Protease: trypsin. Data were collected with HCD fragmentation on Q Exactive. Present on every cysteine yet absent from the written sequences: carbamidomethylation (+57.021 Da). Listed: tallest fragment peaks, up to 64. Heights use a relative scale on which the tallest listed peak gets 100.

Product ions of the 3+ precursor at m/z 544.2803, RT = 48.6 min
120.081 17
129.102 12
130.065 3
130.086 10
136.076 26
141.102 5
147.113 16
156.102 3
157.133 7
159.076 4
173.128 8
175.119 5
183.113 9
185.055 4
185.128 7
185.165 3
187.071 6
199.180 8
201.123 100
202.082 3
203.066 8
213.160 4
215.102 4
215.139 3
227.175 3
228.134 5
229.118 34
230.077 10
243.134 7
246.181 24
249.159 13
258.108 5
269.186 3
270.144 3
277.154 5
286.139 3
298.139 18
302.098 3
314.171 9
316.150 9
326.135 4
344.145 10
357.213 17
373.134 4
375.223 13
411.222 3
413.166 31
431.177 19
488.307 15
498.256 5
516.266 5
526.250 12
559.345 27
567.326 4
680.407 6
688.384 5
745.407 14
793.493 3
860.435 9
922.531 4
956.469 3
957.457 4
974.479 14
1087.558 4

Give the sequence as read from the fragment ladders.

The 3+ precursor ion, m/z 544.2803, has neutral mass 1629.819 Da.

With water plus a proton (19.018) as the starting point, the y ladder from the C-terminus reads:
y1 147.113: +128.095 = K
y2 246.181: +99.068 = V
y3 375.223: +129.042 = E
y4 488.307: +113.084 = L/I
y5 559.345: +71.038 = A
y6 688.384: +129.039 = E
y7 745.407: +57.023 = G
y8 860.435: +115.028 = D
y9 974.479: +114.044 = N
y10 1087.558: +113.079 = L/I
Last y -> MH+ (whole peptide): 543.27 = a stretch of undetermined residues

Start at 1.007 (a proton) and follow the b series from the N-terminus:
b2 229.118: +228.111 = a gap (could be D + L/I, or E + V, or M + P, in either order)
b3 344.145: +115.027 = D
b4 431.177: +87.032 = S

Across the two ladders, b 431.177 to the complement of y 1087.558: 113.10 = L/I

Sequence with mass gaps: <gap 228.111>DSLLNDGEALEVK. L stands for leucine or isoleucine, which have the same mass.

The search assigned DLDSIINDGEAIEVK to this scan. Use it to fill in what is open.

DL accounts for the 228.111 gap (calc. 228.111).
Peptide mass: 1629.810 Da (calculated).

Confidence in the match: 0.99
Ions assigned:
| m/z | ion |
|---|---|
| 129.102 | y1-H2O |
| 130.086 | y1-NH3 |
| 147.113 | y1 |
| 157.133 | internal AI-CO |
| 159.076 | internal GE-CO |
| 185.055 | internal DS-H2O |
| 185.128 | internal AI |
| 187.071 | internal GE |
| 199.180 | internal II-CO |
| 201.123 | a2 |
| 202.082 | internal ND-CO |
| 203.066 | internal DS |
| 215.139 | internal IE-CO |
| 227.175 | internal II |
| 228.134 | internal IN |
| 229.118 | b2 |
| 230.077 | internal ND |
| 243.134 | internal IE |
| 246.181 | y2 |
| 258.108 | internal GEA |
| 302.098 | internal DGE |
| 314.171 | internal EAI |
| 316.150 | a3 |
| 326.135 | b3-H2O |
| 344.145 | b3 |
| 357.213 | y3-H2O |
| 373.134 | internal DGEA |
| 375.223 | y3 |
| 413.166 | b4-H2O |
| 431.177 | b4 |
| 488.307 | y4 |
| 526.250 | b5-H2O |
| 559.345 | y5 |
| 688.384 | y6 |
| 745.407 | y7 |
| 860.435 | y8 |
| 956.469 | y9-H2O |
| 957.457 | y9-NH3 |
| 974.479 | y9 |
| 1087.558 | y10 |